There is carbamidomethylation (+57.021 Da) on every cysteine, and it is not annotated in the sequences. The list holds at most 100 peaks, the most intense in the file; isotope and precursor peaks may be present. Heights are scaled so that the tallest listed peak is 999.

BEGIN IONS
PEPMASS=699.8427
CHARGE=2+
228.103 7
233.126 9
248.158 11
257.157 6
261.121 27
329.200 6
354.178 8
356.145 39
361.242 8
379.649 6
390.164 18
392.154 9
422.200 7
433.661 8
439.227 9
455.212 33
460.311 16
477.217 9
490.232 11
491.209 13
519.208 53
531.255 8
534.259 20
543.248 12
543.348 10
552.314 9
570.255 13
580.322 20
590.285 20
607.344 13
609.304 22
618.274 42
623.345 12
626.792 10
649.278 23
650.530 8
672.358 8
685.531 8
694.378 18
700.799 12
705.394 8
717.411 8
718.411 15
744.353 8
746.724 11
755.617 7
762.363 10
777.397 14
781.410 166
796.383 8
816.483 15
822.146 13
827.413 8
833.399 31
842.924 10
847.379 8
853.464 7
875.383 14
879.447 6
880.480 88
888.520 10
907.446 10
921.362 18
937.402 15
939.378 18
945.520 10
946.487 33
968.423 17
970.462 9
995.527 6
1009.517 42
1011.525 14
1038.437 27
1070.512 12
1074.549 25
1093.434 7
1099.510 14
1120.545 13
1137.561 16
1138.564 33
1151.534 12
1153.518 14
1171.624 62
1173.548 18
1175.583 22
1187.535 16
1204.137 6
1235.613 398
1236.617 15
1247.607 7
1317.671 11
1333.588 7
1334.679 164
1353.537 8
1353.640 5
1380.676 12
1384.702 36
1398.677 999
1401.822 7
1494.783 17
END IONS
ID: YPEEVSSM(ox)VLTK
Conf.: 0.99
PTMs: oxidation on M8
Molecular formula: C61H99N13O22S
Mass error: -2.8 ppm
Share of listed intensity explained: 68%
Protein match: Heat shock cognate 71 kDa protein (Hspa8, P63017)
Organism: Mus musculus
Observed mass: 1397.671 Da
Cleavage: one end was not made by the enzyme
Order taken from the database: T11-K12
Explained peaks: y2 at 248.158; y3 at 361.242; y4 at 460.311; y5 at 607.344; y6 at 694.378; y7 at 781.410; y8 at 880.480; y9 at 1009.517; y10 at 1138.564; y11 at 1235.613; b2 at 261.121; b3 at 390.164; b4 at 519.208; b5 at 618.274; b8 at 939.378; b9 at 1038.437; b10 at 1151.534; y5-CH4SO at 543.348; y7-CH4SO at 717.411; y8-CH4SO at 816.483; y9-CH4SO at 945.520; y10-H2O at 1120.545; y11-H2O^2+ at 609.304; b8-H2O at 921.362; a2 at 233.126; a4 at 491.209; p at 1398.677; int PEE at 356.145; int PEEV at 455.212; y11 13C at 1236.617

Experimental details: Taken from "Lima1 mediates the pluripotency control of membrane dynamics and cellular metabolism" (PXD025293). The origin of the sample is Mus musculus. Sample conditions: treatment: proximity-dependent biotinylation of Lima1 interactors; extract: anti-biotin antibody enrichment of biotinylated peptides. The peptides come from proteins digested with trypsin. Spectra from timsTOF Pro. Multiply charged fragments may be listed at their singly charged m/z, since the data were charge-deconvoluted.